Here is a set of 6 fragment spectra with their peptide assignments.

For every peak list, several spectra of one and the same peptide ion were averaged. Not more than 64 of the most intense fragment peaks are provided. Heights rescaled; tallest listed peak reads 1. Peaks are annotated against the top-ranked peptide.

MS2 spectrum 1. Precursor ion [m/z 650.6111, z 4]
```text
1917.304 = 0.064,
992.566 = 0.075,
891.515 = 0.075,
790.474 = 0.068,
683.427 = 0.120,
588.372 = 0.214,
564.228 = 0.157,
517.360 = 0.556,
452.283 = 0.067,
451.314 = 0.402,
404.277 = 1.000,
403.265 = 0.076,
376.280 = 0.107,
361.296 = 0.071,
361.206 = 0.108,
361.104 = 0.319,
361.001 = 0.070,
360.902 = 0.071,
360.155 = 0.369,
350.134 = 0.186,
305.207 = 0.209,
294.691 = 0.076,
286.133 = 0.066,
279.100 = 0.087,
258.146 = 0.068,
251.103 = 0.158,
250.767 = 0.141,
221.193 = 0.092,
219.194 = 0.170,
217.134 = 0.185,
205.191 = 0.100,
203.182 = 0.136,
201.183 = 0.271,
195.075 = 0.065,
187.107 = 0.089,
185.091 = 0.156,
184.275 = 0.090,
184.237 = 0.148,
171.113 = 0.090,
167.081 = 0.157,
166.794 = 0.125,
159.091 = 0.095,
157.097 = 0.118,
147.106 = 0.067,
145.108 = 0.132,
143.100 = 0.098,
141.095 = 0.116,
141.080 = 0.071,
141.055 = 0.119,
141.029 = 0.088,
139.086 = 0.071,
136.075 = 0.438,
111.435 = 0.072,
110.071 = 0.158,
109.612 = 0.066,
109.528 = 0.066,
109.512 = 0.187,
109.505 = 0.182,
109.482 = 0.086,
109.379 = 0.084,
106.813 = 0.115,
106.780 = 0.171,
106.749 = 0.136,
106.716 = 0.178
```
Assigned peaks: b(1) (404.277); b(2) (517.360); imm(Y) (136.075); y(1) (451.314); internal-PFD (360.155); y(2) (588.372); tag ion (305.207); internal-DYA (350.134); imm(H) (110.071); b(4)-H2O (683.427); a(1) (376.280); y(2)++ (294.691); y(6) (992.566); y(5) (891.515); y(4) (790.474); internal-ADV (286.133)
Ranked matches:
- (+304.21)-VIPSPFDYADVVTTTTHK(+304.21) - fairly confident, 90%
Modifications: an iTRAQ 8-plex tag on the N-terminus and an iTRAQ 8-plex tag on K18
Source protein: Serine hydroxymethyltransferase 1, mitochondrial (SHM1, Q9SZJ5)
Residues the ladder does not order: P3-V12

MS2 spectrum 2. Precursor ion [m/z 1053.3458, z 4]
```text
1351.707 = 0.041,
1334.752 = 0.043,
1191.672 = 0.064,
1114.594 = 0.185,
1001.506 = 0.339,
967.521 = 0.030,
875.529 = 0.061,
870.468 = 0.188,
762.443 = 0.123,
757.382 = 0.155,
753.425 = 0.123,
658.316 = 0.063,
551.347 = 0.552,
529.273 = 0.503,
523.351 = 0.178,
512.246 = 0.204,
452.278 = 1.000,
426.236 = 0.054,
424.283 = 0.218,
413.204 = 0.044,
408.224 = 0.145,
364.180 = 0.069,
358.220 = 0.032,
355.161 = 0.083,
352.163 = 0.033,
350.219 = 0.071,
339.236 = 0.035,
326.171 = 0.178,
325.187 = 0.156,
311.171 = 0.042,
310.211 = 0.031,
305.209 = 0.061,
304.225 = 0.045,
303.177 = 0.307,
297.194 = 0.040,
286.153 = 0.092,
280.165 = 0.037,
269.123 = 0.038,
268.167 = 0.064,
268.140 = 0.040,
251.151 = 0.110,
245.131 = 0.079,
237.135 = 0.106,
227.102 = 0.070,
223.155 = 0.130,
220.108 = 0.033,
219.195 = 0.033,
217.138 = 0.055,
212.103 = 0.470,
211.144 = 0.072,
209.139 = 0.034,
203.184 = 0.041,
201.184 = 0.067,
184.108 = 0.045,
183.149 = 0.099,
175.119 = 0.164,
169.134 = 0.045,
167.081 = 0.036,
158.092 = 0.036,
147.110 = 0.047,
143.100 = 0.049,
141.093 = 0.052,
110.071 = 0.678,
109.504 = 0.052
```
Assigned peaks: b(1) (452.278); imm(H) (110.071); b(2) (551.347); y(4) (529.273); internal-PN (212.103); y(8) (1001.506); y(2) (303.177); a(1) (424.283); y(4)-NH3 (512.246); y(7) (870.468); y(9) (1114.594); a(2) (523.351); internal-DLP (326.171); y(1) (175.119); internal-PNI (325.187); y(6) (757.382); internal-HL-CO (223.155); b(4) (762.443); internal-HL (251.151); internal-VH (237.135); internal-PL-CO (183.149); y(2)-NH3 (286.153); internal-PEQ (355.161); internal-LM (245.131); internal-PL (211.144); internal-VHL (350.219); internal-EP (227.102); internal-IGP (268.167); y(5) (658.316); tag ion (305.209); b(5) (875.529); internal-LM-CO (217.138); internal-PNIT (426.236); internal-PN-CO (184.108); internal-PVTD (413.204); internal-VPN (311.171); y(1)-NH3 (158.092); internal-VH-CO (209.139); internal-DVH (352.163); internal-LMI (358.220); internal-PLV (310.211)
Ranked matches:
- (+304.21)-FVPNITIGPLVVDALRPVTDLPLDVHLMIVEPEQR - fairly confident, 90%
Modifications: an iTRAQ 8-plex tag on the N-terminus
Source protein: Ribulose-5-phosphate-3-epimerase, chloroplastic (RPE, Q9SAU2)
Residues the ladder does not order: P3-N4, T6-H26, P32-E33

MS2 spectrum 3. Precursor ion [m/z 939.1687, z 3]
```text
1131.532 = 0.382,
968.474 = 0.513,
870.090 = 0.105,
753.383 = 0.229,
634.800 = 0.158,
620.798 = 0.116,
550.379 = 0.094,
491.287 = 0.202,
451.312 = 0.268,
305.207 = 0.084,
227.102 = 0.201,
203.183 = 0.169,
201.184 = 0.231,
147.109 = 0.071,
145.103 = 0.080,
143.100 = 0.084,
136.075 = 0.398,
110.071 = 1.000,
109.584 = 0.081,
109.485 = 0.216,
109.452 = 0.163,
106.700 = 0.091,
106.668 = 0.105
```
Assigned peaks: imm(H) (110.071); b(5) (968.474); imm(Y) (136.075); b(6) (1131.532); y(1) (451.312); b(3) (753.383); b(1) (491.287); internal-PE (227.102); b(7)++ (634.800); y(2) (550.379); tag ion (305.207)
Ranked matches:
- (+304.21)-WFDTNYHYIVPELGPEVK(+304.21) - fairly confident, 90%
Modifications: an iTRAQ 8-plex tag on the N-terminus and an iTRAQ 8-plex tag on K18
Source protein: 5-methyltetrahydropteroyltriglutamate--homocysteine methyltransferase 2 (MS2, Q9SRV5)
Residues the ladder does not order: F2-D3, T4-N5, Y8-E16

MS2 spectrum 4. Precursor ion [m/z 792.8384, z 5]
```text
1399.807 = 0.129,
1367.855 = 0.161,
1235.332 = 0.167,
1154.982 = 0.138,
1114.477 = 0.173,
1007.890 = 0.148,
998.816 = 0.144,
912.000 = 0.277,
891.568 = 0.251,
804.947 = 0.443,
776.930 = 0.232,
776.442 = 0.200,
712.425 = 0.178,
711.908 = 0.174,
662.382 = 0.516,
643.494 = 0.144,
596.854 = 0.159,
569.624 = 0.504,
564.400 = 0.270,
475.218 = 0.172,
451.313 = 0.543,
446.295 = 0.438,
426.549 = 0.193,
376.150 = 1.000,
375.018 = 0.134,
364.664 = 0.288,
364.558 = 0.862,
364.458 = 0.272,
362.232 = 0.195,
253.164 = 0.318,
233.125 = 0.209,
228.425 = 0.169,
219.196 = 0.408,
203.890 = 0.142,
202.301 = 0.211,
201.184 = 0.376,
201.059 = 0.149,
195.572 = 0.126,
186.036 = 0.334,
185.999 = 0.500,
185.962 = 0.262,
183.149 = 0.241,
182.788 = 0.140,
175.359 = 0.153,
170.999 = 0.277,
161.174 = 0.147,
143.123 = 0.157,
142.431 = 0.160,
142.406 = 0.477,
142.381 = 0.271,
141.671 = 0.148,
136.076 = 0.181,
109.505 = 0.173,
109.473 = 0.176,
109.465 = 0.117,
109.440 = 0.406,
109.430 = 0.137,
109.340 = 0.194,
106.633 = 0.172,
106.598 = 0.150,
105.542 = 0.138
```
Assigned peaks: internal-PYD (376.150); y(1) (451.313); b(7)++ (662.382); b(10)++ (804.947); b(3)++ (446.295); b(12)-H2O++ (912.000); y(2) (564.400); b(3) (891.568); b(9)++ isotope (776.930); b(9)++ (776.442); b(1) (362.232); imm(Y) (136.076); b(8)++ (711.908); internal-MTLE (475.218); b(6)++ (596.854)
Ranked matches:
- (+304.21)-GPK(+304.21)PGFMVEGMTLETVTPIPYDVVNDLK(+304.21) - fairly confident, 90%
Modifications: an iTRAQ 8-plex tag on the N-terminus, an iTRAQ 8-plex tag on K3 and an iTRAQ 8-plex tag on K28
Residues the ladder does not order: P2-K3, P4-F6, M11-D26

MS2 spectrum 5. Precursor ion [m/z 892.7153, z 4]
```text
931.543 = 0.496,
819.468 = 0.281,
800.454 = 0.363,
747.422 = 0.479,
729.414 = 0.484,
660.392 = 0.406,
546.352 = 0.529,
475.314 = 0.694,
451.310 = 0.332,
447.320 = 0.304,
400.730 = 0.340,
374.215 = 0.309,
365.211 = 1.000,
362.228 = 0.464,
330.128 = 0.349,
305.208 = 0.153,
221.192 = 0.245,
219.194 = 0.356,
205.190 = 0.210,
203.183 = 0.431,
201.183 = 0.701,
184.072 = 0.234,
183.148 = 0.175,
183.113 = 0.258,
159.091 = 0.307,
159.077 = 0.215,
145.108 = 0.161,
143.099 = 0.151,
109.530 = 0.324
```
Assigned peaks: b(2) (475.314); b(3) (546.352); b(7) (931.543); b(5)-H2O (729.414); b(5) (747.422); b(1) (362.228); b(4) (660.392); b(6)-H2O (800.454); internal-VDD (330.128); y(1) (451.310); imm(W) (159.091); a(2) (447.320); internal-SA (159.077); tag ion (305.208)
Ranked matches:
- (+304.21)-GLANSALISAVDDVLWDMNRPLEGDC(+57.02)K(+304.21) - fairly confident, 90%
Modifications: an iTRAQ 8-plex tag on the N-terminus, carbamidomethylation on C26 and an iTRAQ 8-plex tag on K27
Source protein: Threonine--tRNA ligase, mitochondrial 1 (THRRS, O04630)
Residues the ladder does not order: A6-L7, I8-C26

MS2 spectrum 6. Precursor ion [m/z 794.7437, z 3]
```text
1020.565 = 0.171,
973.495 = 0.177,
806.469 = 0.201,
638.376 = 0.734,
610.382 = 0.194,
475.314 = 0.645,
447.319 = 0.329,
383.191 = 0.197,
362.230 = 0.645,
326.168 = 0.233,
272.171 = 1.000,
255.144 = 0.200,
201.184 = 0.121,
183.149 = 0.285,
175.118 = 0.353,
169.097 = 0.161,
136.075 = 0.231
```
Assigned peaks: y(2) (272.171); b(3) (638.376); b(2) (475.314); b(1) (362.230); y(1) (175.118); a(2) (447.319); internal-DPL (326.168); imm(Y) (136.075); b(5) (806.469); y(2)-NH3 (255.144); internal-PAVD (383.191); a(3) (610.382); y(9)-CH4SO (973.495); b(7) (1020.565); internal-PA (169.097)
Ranked matches:
- (+304.21)-GIYPAVDPLDSTSTM(+15.99)LQ(+0.98)PR - fairly confident, 90%
Modifications: an iTRAQ 8-plex tag on the N-terminus, oxidation on M15 and deamidation on Q17
Source protein: ATP synthase subunit beta, chloroplastic (atpB, P19366)
Residues the ladder does not order: P4-A5, V6-D7, P8-Q17

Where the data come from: Taxonomy: Arabidopsis thaliana. Fragmentation method: HCD.